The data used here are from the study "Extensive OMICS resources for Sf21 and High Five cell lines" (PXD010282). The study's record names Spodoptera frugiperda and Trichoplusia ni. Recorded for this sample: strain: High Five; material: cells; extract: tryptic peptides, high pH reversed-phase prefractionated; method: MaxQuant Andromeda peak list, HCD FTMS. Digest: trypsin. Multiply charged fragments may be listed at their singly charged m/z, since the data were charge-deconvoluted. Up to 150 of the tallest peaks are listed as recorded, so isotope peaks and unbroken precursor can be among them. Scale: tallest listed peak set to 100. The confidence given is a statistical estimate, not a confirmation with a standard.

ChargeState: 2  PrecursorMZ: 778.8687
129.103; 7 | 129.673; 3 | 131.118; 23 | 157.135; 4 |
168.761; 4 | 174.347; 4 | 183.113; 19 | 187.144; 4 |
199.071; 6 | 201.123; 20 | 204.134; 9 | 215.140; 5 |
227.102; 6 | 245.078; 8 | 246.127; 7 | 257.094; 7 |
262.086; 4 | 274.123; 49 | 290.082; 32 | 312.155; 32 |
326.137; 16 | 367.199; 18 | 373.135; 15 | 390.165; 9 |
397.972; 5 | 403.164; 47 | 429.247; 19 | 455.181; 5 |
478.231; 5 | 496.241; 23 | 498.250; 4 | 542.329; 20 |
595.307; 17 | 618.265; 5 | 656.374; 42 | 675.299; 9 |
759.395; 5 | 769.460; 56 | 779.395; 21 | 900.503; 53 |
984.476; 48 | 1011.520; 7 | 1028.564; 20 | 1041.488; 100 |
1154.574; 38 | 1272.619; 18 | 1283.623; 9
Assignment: LC(cam)ELGPEYVEYGK [99%]
PTMs: carbamidomethylation on C2
Chemical formula: C70H105N15O23S
Calculated monoisotopic mass: 1555.7228 Da
Measured neutral mass: 1555.723 Da
Fragment annotation: y2 (204.13) | y3 (367.20) | y4 (496.24) | y5 (595.31) | y8 (984.48) | y9 (1041.49) | y10 (1154.57) | y11 (1283.62) | b2 (274.12) | b3 (403.16) | y1-H2O (129.10) | y4-H2O (478.23) | a2 (246.13) | internal PE (227.10) | internal C(cam)E-CO (262.09) | internal C(cam)E (290.08) | internal PEY (390.17)